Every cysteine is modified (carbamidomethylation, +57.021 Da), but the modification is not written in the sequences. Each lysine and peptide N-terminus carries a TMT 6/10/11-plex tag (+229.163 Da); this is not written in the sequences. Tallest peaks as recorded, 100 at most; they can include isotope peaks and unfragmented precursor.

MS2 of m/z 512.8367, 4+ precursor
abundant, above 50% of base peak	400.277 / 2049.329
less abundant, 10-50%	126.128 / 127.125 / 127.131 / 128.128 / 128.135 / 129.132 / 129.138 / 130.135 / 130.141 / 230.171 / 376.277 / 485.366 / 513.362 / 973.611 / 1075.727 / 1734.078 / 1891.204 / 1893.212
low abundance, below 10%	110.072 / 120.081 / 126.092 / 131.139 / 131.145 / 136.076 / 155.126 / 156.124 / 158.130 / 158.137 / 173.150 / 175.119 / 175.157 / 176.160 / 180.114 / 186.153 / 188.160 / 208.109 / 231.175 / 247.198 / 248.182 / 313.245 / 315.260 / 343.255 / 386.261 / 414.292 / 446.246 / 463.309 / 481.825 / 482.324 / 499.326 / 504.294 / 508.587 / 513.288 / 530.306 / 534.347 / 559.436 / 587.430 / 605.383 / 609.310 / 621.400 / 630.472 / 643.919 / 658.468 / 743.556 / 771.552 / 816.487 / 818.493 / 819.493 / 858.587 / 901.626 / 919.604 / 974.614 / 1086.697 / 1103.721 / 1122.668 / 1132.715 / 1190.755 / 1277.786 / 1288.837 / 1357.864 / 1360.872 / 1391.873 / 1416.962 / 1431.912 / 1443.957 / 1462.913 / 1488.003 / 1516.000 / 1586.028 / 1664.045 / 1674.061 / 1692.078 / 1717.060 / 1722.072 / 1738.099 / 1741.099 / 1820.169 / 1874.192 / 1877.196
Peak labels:
  126.13 reporter ion
  127.13 reporter ion
  127.13 reporter ion
  128.13 reporter ion
  128.14 reporter ion
  129.13 reporter ion
  129.14 reporter ion
  130.14 reporter ion
  130.14 reporter ion
  131.14 reporter ion
  131.15 reporter ion
  230.17 whole tag
  231.18 whole tag isotope
  376.28 y1
  463.31 y2
  481.83 y5^2
  508.59 parent-17^4
  534.35 y3
  559.44 a1
  587.43 b1
  605.38 y4
  630.47 a2
  658.47 b2
  743.56 a3
  771.55 b3
  858.59 b4
  973.61 b5
  974.61 b5 isotope
  1075.73 y6
  1086.70 b6
  1190.76 y7
  1277.79 y8
  1443.96 b7
  1586.03 b9
First choice: KAISDLKAASK
Confidence: 99%
Mods: only the fixed ones
Elemental formula: C81[13C]16H170N18[15N]4O24
Explained intensity: 53%
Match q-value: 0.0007
Species: Homo sapiens

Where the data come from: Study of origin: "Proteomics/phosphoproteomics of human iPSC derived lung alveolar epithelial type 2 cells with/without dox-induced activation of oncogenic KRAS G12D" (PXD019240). Derived from Homo sapiens. Conditions of this sample: strain: iPSC line with NKX2-1 GFP and SFTPC tdTomato reporters; material: iPSC-derived alveolar epithelial type 2 cells; genotype: doxycycline-inducible KRAS G12D in AAVS1; extract: whole proteome; tmt mix: doxycycline vs vehicle. Proteins were proteolysed with trypsin. Which instrument? Q Exactive HF-X. Multiply charged fragments may be listed at their singly charged m/z, since the data were charge-deconvoluted.